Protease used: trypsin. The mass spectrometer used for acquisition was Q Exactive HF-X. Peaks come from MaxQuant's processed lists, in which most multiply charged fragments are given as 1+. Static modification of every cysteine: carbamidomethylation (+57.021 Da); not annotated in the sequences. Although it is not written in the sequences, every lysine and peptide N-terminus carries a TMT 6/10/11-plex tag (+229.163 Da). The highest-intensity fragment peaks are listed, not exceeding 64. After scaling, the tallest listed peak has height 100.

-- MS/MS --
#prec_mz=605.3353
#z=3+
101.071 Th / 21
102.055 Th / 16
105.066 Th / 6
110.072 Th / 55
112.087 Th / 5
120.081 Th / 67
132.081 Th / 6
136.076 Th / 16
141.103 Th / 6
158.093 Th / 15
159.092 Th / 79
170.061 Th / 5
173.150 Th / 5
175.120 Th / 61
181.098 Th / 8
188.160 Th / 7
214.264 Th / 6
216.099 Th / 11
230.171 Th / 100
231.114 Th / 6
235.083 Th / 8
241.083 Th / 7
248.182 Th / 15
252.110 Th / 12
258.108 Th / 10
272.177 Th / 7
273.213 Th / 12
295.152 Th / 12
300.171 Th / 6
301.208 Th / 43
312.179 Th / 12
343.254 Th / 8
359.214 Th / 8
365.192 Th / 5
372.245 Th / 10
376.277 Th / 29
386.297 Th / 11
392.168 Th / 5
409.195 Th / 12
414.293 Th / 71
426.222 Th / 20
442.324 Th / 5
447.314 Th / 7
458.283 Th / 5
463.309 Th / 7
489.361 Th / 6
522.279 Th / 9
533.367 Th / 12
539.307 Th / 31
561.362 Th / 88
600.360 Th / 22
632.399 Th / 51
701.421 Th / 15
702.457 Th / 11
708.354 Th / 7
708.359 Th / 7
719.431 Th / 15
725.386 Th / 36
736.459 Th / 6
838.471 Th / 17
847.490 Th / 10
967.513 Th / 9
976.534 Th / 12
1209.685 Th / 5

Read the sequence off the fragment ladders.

The precursor at m/z 605.3353 with charge 3+ has a neutral mass of 1812.984 Da.

Stepping through the y ions from the C-terminus, beginning from water plus a proton (19.018):
y1 175.120: +156.102 = R
y2 312.179: +137.059 = H
y3 426.222: +114.043 = N
y4 539.307: +113.085 = L/I
y5 725.386: +186.079 = W
y6 838.471: +113.085 = L/I
y7 967.513: +129.042 = E
Delta (MH+ - last y): 846.48 = a gap, left open

Stepping through the b ions from the N-terminus, beginning from a proton (1.007):
b1 301.208: +300.201 = A with the terminal +229.16
b2 414.293: +113.085 = L/I
b3 561.362: +147.069 = F
b4 632.399: +71.037 = A
b5 719.431: +87.032 = S
b6 847.490: +128.059 = Q
b7 976.534: +129.044 = E

Assigned peptide ALFASQELWLNHR, theoretical mass 1812.984 Da. The ladders do not distinguish L from I.

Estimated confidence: confident
Assigned peaks: 101.071: imm. Q | 102.055: imm. E | 110.072: imm. H | 112.087: imm. R-NH3 | 120.081: imm. F | 158.093: y1-NH3 | 159.092: imm. W | 175.120: y1 | 216.099: SQ internal | 230.171: intact tag | 252.110: NH internal | 258.108: QE internal | 272.177: LW-CO internal | 273.213: a1 | 295.152: y2-NH3 | 300.171: LW internal | 301.208: b1 | 312.179: y2 | 365.192: LNH internal | 386.297: a2 | 409.195: y3-NH3 | 414.293: b2 | 426.222: y3 | 522.279: y4-NH3 | 533.367: a3 | 539.307: y4 | 561.362: b3 | 632.399: b4 | 701.421: b5-H2O | 708.359: y5-NH3 | 719.431: b5 | 725.386: y5 | 838.471: y6 | 847.490: b6 | 967.513: y7 | 976.534: b7